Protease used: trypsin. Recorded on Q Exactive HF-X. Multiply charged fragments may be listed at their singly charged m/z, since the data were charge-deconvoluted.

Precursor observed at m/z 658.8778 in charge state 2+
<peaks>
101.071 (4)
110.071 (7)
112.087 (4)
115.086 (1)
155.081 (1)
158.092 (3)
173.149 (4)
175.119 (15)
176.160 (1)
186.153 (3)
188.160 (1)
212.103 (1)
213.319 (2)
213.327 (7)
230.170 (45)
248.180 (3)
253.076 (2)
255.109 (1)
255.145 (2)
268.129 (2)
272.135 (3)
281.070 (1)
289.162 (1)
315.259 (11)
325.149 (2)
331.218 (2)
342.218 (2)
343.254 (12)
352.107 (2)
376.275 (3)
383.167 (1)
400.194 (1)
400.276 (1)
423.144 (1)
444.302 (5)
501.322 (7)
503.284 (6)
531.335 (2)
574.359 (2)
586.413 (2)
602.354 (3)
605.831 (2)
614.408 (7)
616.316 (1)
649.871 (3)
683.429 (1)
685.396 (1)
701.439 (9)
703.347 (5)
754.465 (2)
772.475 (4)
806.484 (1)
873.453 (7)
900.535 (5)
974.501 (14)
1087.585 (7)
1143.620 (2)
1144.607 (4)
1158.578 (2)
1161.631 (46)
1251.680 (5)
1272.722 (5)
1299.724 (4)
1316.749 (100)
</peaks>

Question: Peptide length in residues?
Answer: 10 residues.

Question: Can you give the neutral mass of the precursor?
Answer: The neutral mass is 1315.741 Da, from (m/z − 1.00728) × 2.

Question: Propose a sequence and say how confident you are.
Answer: (tmt)-LTGISAQQNR (99%)

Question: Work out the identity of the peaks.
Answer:
- 175.119: y1+
- 289.162: y2+
- 616.316: y5+
- 703.347: y6+
- 873.453: y8+
- 974.501: y9+
- 343.254: b1+
- 444.302: b2+
- 501.322: b3+
- 614.408: b4+
- 701.439: b5+
- 772.475: b6+
- 900.535: b7+
- 158.092: y1-NH3+
- 272.135: y2-NH3+
- 400.194: y3-NH3+
- 683.429: b5-H2O+
- 754.465: b6-H2O+
- 315.259: a1+
- 586.413: a4+
- 649.871: precursor-H2O++
- 1316.749: precursor+
- 101.071: imm. Q
- 112.087: imm. R-NH3
- 230.170: intact tag

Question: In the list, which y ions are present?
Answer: y1, y2, y5, y6, y8 and y9.

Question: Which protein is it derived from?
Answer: Clathrin heavy chain 1 (CLTC, Q00610), residues 167 to 176.

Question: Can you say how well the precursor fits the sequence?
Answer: Against the calculated m/z of 658.8778, the error is 0.0 ppm.